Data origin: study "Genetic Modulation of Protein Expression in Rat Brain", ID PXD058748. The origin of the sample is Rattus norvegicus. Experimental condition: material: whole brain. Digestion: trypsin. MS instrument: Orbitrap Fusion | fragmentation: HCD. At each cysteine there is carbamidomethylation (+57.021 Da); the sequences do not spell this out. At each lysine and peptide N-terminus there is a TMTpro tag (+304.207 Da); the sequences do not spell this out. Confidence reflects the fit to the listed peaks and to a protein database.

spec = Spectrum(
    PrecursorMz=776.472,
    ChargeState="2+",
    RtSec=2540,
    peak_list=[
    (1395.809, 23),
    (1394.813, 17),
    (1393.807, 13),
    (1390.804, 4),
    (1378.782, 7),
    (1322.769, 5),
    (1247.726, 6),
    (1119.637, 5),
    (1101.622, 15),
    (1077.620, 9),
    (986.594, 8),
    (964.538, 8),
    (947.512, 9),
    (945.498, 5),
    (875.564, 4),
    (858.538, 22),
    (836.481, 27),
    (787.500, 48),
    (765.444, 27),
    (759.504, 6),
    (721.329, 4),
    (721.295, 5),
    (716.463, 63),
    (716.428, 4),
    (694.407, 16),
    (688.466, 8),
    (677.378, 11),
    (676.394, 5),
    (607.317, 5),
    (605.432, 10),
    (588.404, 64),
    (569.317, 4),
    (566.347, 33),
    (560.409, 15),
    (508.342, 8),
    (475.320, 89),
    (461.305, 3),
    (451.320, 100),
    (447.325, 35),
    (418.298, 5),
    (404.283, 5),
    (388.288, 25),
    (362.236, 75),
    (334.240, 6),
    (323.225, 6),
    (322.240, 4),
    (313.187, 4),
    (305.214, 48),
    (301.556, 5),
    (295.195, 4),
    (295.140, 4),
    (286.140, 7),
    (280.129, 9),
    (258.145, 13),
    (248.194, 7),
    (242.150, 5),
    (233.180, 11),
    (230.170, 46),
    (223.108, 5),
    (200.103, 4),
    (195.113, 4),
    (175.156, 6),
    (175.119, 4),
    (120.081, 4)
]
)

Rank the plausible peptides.
GLLQAAQDK
Confidence: 99%
Close rivals: none

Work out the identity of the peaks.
[(451.320, "y1+"), (566.347, "y2+"), (694.407, "y3+"), (765.444, "y4+"), (836.481, "y5+"), (964.538, "y6+"), (1077.620, "y7+"), (362.236, "b1+"), (475.320, "b2+"), (588.404, "b3+"), (716.463, "b4+"), (787.500, "b5+"), (858.538, "b6+"), (986.594, "b7+"), (1101.622, "b8+"), (676.394, "y3-H2O+"), (677.378, "y3-NH3+"), (947.512, "y6-NH3+"), (334.240, "a1+"), (447.325, "a2+"), (560.409, "a3+"), (688.466, "a4+"), (759.504, "a5+"), (200.103, "int. QA"), (242.150, "int. LQ"), (313.187, "int. LQA"), (305.214, "cleaved tag")]

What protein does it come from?
Laminin subunit beta-2 (Lamb2, P15800), residues 1743 to 1751.

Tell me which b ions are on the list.
b1, b2, b3, b4, b5, b6, b7 and b8.